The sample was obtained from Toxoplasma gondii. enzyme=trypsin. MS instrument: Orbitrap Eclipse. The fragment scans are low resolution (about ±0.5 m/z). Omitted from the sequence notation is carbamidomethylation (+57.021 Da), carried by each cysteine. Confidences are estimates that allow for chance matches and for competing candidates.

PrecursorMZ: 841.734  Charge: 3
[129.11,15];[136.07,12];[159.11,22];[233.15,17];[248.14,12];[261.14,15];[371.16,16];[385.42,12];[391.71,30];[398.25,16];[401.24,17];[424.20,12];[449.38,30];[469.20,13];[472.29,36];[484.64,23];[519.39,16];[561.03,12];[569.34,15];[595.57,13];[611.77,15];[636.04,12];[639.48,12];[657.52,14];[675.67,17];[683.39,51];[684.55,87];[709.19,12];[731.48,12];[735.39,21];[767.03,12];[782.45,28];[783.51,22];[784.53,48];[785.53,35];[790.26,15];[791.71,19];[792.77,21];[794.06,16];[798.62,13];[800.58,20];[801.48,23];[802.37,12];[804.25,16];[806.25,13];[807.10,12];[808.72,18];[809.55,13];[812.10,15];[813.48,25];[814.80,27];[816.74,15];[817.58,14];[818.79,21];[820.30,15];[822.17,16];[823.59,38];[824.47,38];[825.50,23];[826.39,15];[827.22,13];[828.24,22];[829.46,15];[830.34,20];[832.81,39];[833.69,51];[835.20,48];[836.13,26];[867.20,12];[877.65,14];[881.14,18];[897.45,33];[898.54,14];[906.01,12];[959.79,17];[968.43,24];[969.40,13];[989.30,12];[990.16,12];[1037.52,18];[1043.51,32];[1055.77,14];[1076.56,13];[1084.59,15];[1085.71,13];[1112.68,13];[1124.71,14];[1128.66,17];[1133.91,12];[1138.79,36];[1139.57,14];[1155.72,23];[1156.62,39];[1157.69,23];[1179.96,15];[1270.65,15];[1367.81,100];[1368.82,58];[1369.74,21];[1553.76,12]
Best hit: REDAPNVDASTPDANWPRPGETK (0.99)
Modified residues: none
Chemical formula: C106H163N33O39
Calculated monoisotopic mass: 2522.1786 Da
Intensity explained: 39%
Bonds covered: 14 of 22
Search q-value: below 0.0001
Species: Toxoplasma gondii
Peak identities:
  129.11 a1 or y1-H2O
  159.11 immonium W
  248.14 y2
  391.71 b7++
  401.24 b3
  449.38 b8++
  472.29 b4
  569.34 b5
  636.04 y11++
  683.39 b6
  684.55 y12++
  782.45 b7
  784.53 y7
  897.45 b8
  898.54 b8 M+1
  968.43 b9
  969.40 b9 M+1
  1037.52 b10-H2O
  1084.59 y9
  1085.71 y9 M+1
  1138.79 b21++
  1155.72 y10
  1156.62 b11
  1157.69 b11 M+1
  1270.65 y11
  1367.81 y12
  1368.82 y12 M+1
  1553.76 b15